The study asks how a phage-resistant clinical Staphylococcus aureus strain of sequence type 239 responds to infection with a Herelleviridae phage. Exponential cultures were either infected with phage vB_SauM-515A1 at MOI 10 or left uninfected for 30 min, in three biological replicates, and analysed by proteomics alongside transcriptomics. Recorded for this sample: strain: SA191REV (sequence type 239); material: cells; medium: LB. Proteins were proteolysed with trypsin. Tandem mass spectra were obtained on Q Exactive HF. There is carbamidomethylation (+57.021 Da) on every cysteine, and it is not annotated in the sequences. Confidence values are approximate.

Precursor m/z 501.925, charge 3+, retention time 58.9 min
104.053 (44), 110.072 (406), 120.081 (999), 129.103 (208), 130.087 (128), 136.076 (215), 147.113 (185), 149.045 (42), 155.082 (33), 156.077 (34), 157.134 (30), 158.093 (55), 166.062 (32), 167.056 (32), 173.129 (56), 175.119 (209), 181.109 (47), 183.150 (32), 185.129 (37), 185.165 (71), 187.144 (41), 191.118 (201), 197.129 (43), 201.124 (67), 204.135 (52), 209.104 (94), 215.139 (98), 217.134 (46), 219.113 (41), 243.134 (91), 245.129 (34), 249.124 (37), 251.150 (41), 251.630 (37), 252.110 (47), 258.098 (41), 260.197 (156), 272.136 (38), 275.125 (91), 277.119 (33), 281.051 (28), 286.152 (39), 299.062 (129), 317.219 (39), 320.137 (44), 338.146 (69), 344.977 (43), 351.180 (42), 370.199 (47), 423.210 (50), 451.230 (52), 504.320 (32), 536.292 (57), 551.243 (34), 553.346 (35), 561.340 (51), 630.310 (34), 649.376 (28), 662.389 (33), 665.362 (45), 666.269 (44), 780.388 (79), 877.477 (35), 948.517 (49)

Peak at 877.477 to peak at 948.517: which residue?
Difference 71.040, in line with alanine (A) (residue mass 71.037).

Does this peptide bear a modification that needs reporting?
No, none to report.

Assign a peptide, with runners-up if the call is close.
AFEAHASQTGPFLK, 0.99

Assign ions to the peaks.
147.11 = y1; 260.20 = y2; 204.14 = y3 2+; 504.32 = y4; 561.34 = y5; 662.39 = y6; 877.48 = y8; 948.52 = y9; 219.11 = b2; 129.10 = y1-H2O; 130.09 = y1-NH3; 191.12 = a2; 155.08 = internal-GP; 181.11 = internal-AH-CO; 209.10 = internal-AH; 217.13 = internal-PF-CO; 245.13 = internal-PF; 249.12 = internal-FE-CO; 277.12 = internal-FE; 320.14 = internal-EAH-H2O; 338.15 = internal-EAH; 110.07 = H immonium; 120.08 = F immonium

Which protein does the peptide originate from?
Deacetylase (QU38_09850, A0A9Q1YGJ5), residues 181 to 194 (other genes whose proteins hold it: 5).

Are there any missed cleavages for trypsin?
Missed sites: 0.

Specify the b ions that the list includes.
b2.

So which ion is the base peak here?
mz=120.081; ion=F immonium; description=the immonium ion of phenylalanine